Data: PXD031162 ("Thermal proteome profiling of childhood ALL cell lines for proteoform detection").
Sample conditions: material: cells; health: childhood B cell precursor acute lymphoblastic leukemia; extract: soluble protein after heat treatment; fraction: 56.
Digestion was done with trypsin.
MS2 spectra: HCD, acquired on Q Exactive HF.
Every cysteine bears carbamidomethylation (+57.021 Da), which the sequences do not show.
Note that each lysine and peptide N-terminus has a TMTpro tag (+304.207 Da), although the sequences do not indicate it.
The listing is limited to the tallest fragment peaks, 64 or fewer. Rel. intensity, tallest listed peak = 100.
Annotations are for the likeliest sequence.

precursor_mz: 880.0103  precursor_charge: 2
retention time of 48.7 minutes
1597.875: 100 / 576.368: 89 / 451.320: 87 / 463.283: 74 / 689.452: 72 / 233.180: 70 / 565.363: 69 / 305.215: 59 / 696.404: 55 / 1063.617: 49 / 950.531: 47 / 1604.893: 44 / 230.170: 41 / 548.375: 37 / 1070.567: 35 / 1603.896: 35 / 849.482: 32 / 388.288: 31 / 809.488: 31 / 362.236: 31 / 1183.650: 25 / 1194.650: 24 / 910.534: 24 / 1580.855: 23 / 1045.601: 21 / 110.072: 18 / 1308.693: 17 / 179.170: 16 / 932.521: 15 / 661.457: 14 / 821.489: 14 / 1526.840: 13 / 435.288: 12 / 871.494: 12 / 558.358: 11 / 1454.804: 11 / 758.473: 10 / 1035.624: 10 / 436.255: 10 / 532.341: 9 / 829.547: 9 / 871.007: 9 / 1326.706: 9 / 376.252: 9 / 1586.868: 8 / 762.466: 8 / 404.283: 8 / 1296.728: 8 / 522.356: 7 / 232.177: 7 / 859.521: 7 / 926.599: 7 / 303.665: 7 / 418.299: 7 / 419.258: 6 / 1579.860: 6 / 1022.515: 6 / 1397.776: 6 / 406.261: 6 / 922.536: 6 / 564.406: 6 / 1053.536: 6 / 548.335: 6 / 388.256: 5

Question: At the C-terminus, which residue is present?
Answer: Lysine, i.e. K.

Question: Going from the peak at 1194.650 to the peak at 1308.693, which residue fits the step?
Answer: The spacing of 114.043 matches asparagine (N), whose residue mass is 114.043.

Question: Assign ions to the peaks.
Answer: y1 = 451.320 | y2 = 565.363 | y3 = 696.404 | y4 = 809.488 | y5 = 910.534 | y6 = 1070.567 | y7 = 1183.650 | y8 = 1296.728 | y9 = 1397.776 | b1 = 362.236 | b2 = 463.283 | b3 = 576.368 | b4 = 689.452 | b5 = 849.482 | b6 = 950.531 | b7 = 1063.617 | b8 = 1194.650 | b9 = 1308.693 | y2-NH3 = 548.335 | y6-NH3 = 1053.536 | b3-H2O = 558.358 | b6-H2O = 932.521 | b7-H2O = 1045.601 | a2 = 435.288 | a3 = 548.375 | a4 = 661.457 | a5 = 821.489 | a6 = 922.536 | a7 = 1035.624 | precursor-H2O++ = 871.007 | precursor-NH3++ = 871.494 | cleaved tag = 305.215

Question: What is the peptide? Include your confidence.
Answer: GTILCTLMNK
Confidence in the match: 99%
Could also be: nothing close

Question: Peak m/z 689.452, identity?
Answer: Identity of m/z 689.452: b4 - the first 4 residues (GTIL), charge 1+.

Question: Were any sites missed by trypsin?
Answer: The peptide contains none.

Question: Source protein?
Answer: Calponin-2 (CNN2, Q99439), residues 57 to 66.